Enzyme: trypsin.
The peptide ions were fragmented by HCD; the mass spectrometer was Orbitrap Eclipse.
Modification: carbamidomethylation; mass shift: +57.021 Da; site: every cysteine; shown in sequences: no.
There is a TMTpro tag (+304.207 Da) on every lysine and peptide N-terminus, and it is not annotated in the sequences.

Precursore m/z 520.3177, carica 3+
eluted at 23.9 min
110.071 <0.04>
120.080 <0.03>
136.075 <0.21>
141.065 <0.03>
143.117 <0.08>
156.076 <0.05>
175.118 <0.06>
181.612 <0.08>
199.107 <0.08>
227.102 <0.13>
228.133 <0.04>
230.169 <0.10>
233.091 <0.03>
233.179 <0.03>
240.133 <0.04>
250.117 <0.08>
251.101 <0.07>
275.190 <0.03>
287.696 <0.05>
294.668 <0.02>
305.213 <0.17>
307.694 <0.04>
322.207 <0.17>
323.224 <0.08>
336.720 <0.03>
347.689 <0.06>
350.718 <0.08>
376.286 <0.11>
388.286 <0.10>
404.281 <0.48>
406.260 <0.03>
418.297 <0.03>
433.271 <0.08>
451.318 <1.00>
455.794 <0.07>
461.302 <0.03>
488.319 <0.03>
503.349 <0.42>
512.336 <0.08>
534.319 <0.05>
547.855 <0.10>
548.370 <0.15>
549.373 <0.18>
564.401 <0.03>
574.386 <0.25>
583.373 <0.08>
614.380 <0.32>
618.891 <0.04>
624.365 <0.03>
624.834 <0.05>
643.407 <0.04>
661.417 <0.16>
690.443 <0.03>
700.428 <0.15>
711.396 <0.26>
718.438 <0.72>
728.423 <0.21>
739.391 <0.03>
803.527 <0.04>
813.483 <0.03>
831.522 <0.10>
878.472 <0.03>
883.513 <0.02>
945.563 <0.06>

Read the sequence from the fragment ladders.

The precursor m/z of 520.3177 at charge 3+ translates to a neutral mass of 1557.931 Da.

We read the y series from the C-terminus, starting from water plus a proton (19.018):
y1 451.318: +432.300 = K(+304.21)
y2 614.380: +163.062 = Y
y3 728.423: +114.043 = N
Gap from the last y ion to MH+: 830.52 = a gap, left open

b fragments, read from the N-terminus, starting with one proton (1.007):
b1 404.281: +403.274 = V with the terminal +304.21
b2 503.349: +99.068 = V
b3 574.386: +71.037 = A
b4 661.417: +87.031 = S
b5 718.438: +57.021 = G
b6 831.522: +113.084 = L/I
b7 945.563: +114.041 = N
Between the last b ion and the whole peptide (MH+ - H2O): 595.36 = a gap consistent with K(+304.21) + Y

It matches VVASGLNYK, which is 1557.938 Da by calculation. Caveat: nothing in these steps tells L from I.

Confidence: very high, 99%
Assigned peaks: 136.075 is Imm-Y, 228.133 is int. LN, 305.213 is intact tag, 307.694 is y2++, 376.286 is a1+, 404.281 is b1+, 451.318 is y1+, 503.349 is b2+, 574.386 is b3+, 614.380 is y2+, 643.407 is b4-H2O+, 661.417 is b4+, 690.443 is a5+, 700.428 is b5-H2O+, 711.396 is y3-NH3+, 718.438 is b5+, 728.423 is y3+, 803.527 is a6+, 831.522 is b6+, 945.563 is b7+